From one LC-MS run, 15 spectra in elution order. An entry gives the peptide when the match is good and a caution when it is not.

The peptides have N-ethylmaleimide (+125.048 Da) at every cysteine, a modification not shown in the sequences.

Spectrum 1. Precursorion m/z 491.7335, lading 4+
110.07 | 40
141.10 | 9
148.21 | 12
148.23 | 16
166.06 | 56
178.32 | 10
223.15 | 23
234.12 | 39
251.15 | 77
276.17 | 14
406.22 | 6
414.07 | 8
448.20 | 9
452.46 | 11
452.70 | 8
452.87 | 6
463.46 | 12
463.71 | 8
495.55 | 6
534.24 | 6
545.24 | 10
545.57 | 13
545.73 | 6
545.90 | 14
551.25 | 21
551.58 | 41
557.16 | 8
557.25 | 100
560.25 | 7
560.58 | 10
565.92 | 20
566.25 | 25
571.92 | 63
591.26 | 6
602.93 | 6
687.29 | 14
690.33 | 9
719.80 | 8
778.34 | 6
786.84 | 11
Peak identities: no ion series assigned
Proposed sequence: no peptide assigned
Observed mass: 1962.905 Da

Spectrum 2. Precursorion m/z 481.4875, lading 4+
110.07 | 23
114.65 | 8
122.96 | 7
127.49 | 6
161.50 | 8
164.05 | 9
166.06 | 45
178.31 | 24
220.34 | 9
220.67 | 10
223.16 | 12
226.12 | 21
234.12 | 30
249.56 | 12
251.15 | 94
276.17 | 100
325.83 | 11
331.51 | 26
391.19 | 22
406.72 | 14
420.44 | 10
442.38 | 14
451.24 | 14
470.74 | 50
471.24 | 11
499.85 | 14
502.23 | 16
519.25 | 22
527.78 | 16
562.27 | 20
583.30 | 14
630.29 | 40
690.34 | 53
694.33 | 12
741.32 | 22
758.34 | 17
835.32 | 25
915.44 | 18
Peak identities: no ion series assigned
Proposed sequence: unidentified
Observed mass: 1921.921 Da

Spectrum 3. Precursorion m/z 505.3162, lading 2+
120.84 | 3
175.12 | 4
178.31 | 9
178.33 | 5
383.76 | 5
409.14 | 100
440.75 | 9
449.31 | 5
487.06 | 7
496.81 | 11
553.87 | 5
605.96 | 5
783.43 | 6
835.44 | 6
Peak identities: no ion series assigned
Proposed sequence: no peptide assigned
Observed mass: 1008.618 Da

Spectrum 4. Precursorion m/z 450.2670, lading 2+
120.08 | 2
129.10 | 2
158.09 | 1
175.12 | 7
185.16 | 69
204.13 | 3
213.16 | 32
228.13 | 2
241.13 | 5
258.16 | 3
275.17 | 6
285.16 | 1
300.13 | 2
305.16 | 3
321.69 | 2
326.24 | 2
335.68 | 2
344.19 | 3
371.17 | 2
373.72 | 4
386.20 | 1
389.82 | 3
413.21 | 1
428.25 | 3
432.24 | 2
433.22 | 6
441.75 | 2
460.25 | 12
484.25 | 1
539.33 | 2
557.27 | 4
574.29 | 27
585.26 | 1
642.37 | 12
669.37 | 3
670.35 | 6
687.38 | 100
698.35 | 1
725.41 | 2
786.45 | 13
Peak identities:
mz,ion
204.13,y2 +GK
275.17,y3 +A
460.25,y5 +GQ
574.29,y6 +N
687.38,y7 +L
344.19,y7(2+)
786.45,y8 +V
213.16,b2 +LV
326.24,b3 +L
129.10,y1-18
386.20,y4-17
557.27,y6-17
670.35,y7-17
335.68,y7-17(2+)
185.16,a2
441.75,parent-17(2+)
228.13,internal LN
285.16,internal LNG
300.13,internal NGQ
371.17,internal NGQA
413.21,internal LNGQ
Proposed sequence: LVLNGQAGK [probable]
Observed mass: 898.519 Da

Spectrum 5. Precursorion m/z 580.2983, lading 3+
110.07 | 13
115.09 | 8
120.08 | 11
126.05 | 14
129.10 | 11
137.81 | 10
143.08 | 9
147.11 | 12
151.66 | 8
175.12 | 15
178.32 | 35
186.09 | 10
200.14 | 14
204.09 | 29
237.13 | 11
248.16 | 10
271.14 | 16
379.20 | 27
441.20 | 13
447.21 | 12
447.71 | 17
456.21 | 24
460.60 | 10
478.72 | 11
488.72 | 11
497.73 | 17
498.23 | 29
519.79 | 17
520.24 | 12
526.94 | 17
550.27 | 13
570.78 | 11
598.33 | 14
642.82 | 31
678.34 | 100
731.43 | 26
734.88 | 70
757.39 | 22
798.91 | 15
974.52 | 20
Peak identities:
mz,ion
175.12,y1 +R
757.39,y6
379.20,y6(2+)
550.27,y9(2+) +VQD
642.82,y11(2+) +GQ
678.34,y12(2+) +A
734.88,y13(2+) +L
798.91,y14(2+) +Q
143.08,b2 +AA
271.14,b3 +Q
115.09,a2
186.09,internal GQ
Proposed sequence: AAQLAGQVQDPAERER [probable]
Observed mass: 1737.873 Da

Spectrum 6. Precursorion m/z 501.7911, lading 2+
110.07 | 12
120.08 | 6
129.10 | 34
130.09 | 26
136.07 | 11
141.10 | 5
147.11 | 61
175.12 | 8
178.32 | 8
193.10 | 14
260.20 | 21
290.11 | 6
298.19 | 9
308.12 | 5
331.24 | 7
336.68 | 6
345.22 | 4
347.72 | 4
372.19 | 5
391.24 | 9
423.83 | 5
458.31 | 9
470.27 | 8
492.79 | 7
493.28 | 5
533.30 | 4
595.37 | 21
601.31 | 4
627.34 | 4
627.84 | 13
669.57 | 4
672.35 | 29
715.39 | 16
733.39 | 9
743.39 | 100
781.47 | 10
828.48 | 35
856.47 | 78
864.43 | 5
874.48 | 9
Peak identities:
mz,ion
147.11,y1 +K
260.20,y2 +L
331.24,y3 +A
533.30,y5 +MA
733.39,y7 +AE
470.27,b4
601.31,b5 +M
672.35,b6 +A
336.68,b6(2+)
743.39,b7 +A
372.19,b7(2+)
856.47,b8 +L
129.10,y1-18
130.09,y1-17
715.39,a7
828.48,a8
492.79,parent-18(2+)
493.28,parent-17(2+)
Proposed sequence: LRAEMAALK [probable]
Observed mass: 1001.568 Da
Another precursor seems to contribute: GYSVHIVAR, charge 2, m/z 501.28; its peaks: y1 175.12, b3 308.12, y3 345.22, y4 458.31, y5 595.37, y7 781.47

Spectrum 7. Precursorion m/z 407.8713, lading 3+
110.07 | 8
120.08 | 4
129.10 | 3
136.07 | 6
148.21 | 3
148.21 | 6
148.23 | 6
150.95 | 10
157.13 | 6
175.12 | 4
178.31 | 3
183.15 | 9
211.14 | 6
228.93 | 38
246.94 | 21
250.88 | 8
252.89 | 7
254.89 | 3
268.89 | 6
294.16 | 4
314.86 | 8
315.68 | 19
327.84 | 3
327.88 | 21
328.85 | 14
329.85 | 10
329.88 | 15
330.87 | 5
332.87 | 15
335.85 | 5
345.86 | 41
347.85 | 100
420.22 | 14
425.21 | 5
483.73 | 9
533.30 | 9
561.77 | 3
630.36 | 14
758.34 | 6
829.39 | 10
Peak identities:
mz,ion
175.12,y1 +R
425.21,y3 +YS
758.34,y6 +GFE
829.39,y7 +A
483.73,y8(2+) +H
561.77,y10(2+) +GV
129.10,a2
110.07,imm H
120.08,imm F
136.07,imm Y
Proposed sequence: VGVHAGFEYSR [probable]
Observed mass: 1220.592 Da

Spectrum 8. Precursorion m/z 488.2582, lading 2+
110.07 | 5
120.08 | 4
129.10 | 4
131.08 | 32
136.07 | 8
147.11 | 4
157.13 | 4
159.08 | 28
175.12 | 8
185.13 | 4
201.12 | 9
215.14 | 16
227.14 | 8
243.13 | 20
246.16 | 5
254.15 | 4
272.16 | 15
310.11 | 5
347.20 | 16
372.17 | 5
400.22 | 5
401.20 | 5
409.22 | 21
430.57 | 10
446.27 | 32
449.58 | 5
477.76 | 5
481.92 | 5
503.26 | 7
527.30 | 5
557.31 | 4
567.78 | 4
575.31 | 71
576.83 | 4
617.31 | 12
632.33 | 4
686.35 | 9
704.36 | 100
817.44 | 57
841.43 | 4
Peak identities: no ion series assigned
Proposed sequence: no confident match
Observed mass: 974.502 Da

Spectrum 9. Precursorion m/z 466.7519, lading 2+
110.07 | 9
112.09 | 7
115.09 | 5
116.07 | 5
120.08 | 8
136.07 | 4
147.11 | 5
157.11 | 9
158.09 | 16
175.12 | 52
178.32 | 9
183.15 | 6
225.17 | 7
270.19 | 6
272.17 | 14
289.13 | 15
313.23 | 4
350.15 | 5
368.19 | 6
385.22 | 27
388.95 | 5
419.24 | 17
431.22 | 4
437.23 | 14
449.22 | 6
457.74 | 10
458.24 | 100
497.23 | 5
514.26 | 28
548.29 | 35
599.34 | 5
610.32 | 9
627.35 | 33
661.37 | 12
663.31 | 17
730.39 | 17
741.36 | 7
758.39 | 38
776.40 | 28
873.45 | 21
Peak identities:
mz,ion
175.12,y1 +R
419.24,y3 +LM
548.29,y4 +E
663.31,y5 +D
776.40,y6 +L
270.19,b2 +RL
385.22,b3 +D
514.26,b4 +E
627.35,b5 +L
758.39,b6 +M
157.11,y1-18
158.09,y1-17
289.13,y2-17
368.19,b3-17
497.23,b4-17
610.32,b5-17
741.36,b6-17
730.39,a6
457.74,parent-18(2+)
458.24,parent-17(2+)
112.09,imm R-17
Proposed sequence: RLDELMR [probable]
Observed mass: 931.489 Da

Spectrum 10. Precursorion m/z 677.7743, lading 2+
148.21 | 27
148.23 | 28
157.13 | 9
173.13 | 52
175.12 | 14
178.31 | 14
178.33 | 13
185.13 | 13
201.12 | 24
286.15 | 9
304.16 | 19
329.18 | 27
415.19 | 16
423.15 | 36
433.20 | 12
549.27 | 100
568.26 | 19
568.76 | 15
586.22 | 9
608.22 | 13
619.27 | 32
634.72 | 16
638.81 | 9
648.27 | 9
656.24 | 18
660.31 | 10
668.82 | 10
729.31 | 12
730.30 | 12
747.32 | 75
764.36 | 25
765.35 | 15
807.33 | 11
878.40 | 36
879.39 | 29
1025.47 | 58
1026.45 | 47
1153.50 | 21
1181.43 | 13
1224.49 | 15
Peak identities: no ion series assigned
Proposed sequence: no peptide assigned
Observed mass: 1353.534 Da

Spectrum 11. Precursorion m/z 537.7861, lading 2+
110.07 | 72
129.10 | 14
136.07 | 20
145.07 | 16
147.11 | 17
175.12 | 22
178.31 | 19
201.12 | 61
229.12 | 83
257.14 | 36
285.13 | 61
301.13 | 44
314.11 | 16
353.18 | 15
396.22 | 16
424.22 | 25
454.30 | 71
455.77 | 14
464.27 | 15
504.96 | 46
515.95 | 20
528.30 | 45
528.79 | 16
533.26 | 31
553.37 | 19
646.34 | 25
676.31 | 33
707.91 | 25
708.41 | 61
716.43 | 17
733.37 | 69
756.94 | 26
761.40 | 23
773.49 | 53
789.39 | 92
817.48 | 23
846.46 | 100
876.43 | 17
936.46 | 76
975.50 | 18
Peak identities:
mz,ion
147.11,y1 +K
533.26,y5
646.34,y6 +L
733.37,y7 +S
846.46,y8 +I
975.50,y9 +E
229.12,b2 +VE
129.10,y1-18
201.12,a2
Proposed sequence: VEISLAEEGK [confident]
Observed mass: 1073.558 Da

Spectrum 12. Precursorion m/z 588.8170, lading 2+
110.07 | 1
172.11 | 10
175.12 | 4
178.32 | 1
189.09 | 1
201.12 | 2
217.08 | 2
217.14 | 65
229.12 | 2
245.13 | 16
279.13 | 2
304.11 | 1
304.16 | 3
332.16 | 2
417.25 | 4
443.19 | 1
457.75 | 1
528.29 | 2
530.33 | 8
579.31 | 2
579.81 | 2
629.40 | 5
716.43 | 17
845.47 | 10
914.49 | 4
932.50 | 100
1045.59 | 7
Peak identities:
mz,ion
175.12,y1 +R
528.29,y5
932.50,y8 +FRT
1045.59,y9 +I
245.13,b2 +MI
914.49,y8-18
457.75,y8-18(2+)
217.14,a2
579.81,parent-18(2+)
Proposed sequence: MIFRTANAPR [possible]
Observed mass: 1175.619 Da

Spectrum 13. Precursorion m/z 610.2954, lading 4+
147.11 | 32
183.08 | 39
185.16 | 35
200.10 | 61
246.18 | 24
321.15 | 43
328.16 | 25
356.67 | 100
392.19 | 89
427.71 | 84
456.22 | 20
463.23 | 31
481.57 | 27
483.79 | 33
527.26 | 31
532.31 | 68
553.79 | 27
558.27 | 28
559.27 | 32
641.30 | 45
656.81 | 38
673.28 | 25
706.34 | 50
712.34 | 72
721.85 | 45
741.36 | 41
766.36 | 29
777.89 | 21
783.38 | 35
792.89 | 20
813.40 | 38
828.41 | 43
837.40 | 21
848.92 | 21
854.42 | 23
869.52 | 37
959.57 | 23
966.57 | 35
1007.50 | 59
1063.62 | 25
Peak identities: no ion series assigned
Proposed sequence: unassigned
Observed mass: 2437.152 Da

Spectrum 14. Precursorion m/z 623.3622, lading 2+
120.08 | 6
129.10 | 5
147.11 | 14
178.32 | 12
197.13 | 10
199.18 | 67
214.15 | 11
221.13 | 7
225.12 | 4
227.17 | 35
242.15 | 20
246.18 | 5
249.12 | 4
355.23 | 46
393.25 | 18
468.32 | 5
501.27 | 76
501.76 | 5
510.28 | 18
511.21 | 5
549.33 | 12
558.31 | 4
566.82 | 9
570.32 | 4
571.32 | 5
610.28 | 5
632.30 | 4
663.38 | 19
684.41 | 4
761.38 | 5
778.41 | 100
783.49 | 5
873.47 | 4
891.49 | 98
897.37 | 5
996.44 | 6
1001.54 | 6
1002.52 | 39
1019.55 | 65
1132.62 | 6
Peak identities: no ion series assigned
Proposed sequence: unknown
Observed mass: 1244.710 Da

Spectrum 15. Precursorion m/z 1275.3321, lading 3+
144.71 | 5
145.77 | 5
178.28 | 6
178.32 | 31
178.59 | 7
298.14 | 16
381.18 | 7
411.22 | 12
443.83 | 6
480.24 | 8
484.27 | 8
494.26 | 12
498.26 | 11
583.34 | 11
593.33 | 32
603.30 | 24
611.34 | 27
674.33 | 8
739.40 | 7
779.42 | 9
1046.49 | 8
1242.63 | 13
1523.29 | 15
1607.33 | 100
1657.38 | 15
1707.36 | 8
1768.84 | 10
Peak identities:
mz,ion
603.30,y5
674.33,y6 +A
1046.49,y10
1242.63,y12 +PV
1768.84,y17
1523.29,y29(2+)
1607.33,y31(2+) +PA
1707.36,y33(2+) +TV
411.22,b4
611.34,b6 +TV
779.42,b8 +PA
494.26,b5-18
593.33,b6-18
583.34,a6
298.14,internal PEA
498.26,internal PEATV
Proposed sequence: LPEATVPAPSIELAQPVVDKPEQTAPVAETAAPTEEK [possible]
Observed mass: 3822.974 Da

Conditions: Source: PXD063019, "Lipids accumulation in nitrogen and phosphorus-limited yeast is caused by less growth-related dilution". Species in the dataset: Yarrowia lipolytica and Rhodotorula toruloides. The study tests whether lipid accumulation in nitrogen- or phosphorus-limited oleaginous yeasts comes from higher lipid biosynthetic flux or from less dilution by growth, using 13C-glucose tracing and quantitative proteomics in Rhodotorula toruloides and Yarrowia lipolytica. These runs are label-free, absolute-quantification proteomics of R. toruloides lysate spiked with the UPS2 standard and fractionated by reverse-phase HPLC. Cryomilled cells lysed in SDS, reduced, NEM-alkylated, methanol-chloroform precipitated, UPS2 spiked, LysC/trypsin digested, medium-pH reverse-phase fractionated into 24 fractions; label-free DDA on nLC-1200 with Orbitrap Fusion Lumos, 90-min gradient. Sample details: strain: IFO0880; material: cells; method: label-free data-dependent acquisition, Orbitrap Fusion Lumos. Proteolysis: trypsin. Fragmentation type: HCD.